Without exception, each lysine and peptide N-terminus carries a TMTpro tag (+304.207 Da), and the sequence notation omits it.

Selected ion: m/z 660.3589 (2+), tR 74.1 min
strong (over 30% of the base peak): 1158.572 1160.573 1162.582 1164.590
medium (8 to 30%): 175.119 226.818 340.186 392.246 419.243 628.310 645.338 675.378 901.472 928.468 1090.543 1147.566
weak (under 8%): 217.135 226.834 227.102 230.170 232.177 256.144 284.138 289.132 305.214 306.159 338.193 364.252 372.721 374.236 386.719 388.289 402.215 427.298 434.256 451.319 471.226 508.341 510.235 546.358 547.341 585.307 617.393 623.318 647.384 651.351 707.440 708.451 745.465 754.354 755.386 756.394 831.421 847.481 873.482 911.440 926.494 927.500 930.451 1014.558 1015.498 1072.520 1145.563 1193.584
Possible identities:
1) SPWPELMR, 99%
PTMs: only the fixed ones | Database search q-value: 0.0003 | Measured neutral mass: 1318.703 Da | Order taken from the database: P4-E5
Fragment ions: 175.119 is y1 | 289.132 is y2-NH3 | 305.214 is intact tag | 306.159 is y2 | 340.186 is int. PEL | 364.252 is a1 | 392.246 is b1 | 402.215 is y3-NH3 | 419.243 is y3 | 471.226 is int. PELM | 510.235 is int. PWPE | 623.318 is int. PWPEL | 628.310 is y5-NH3 | 645.338 is y5 | 647.384 is a3 | 651.351 is parent-H2O++ | 675.378 is b3 | 754.354 is int. PWPELM | 831.421 is y6 | 873.482 is a5 | 901.472 is b5 | 911.440 is y7-NH3 | 928.468 is y7 | 1014.558 is b6

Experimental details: enzyme=trypsin. The mass spectrometer was Orbitrap Fusion Lumos.